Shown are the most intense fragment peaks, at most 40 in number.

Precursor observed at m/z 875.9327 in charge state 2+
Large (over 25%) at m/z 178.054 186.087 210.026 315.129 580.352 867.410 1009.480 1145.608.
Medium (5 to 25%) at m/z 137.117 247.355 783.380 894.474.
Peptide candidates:
1. NAEQYK(+8)DQADK(+8)ASTR(+10) | probable
PTMs: a heavy SILAC label on K6, a heavy SILAC label on K11 and a heavy SILAC label on R15; Calculated mass: 1749.8492 Da; Precursor error: +0.9 ppm; Share of listed intensity explained: 61%; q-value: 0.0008; Protein match: Myosin-9 (MYH9, P35579); Position in protein: 1857-1871; Residues the ladder does not order: N1-A2, Q4-Y5, K6-D7, Q8-D10, K11-R15
Matched peaks: 186.087 (b2); 315.129 (b3); 580.352 (y5); 867.410 (parent-NH3(2+)); 894.474 (y8); 1145.608 (y10)

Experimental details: Experimental condition: organism: Homo sapiens; hepatitis C virus; strain: Huh7.5; material: cell lysate streptavidin pull-down; extract: biotinylated proteins, streptavidin enrichment, in-gel trypsin digest. The digest was prepared with trypsin. MS instrument: Q Exactive | fragmentation: HCD.